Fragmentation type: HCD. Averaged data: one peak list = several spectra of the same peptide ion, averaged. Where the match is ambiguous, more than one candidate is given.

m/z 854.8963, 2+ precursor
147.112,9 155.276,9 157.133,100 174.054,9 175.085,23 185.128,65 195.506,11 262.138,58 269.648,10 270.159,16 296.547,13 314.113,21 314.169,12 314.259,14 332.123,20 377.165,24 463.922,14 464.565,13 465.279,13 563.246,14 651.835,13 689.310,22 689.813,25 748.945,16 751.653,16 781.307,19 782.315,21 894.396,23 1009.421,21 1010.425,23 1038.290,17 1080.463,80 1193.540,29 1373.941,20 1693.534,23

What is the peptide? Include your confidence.
ALEW(ox)LADIW(ox)W(ox)DDK (confidence 99%)

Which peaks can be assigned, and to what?
157.133  a2
1080.463  y8
185.128  b2
262.138  y2
1193.540  y9
689.813  y10-H2O^2+ isotope
377.165  y3
894.396  y6
1010.425  y7 isotope
689.310  y10-H2O^2+
1009.421  y7
314.113  internal EW(ox)-H2O
332.123  internal EW(ox)
781.307  y5
314.169  b3
147.112  y1

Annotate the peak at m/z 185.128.
m/z 185.128 is assigned as b2, that is, the first 2 residues (AL), charge 1+.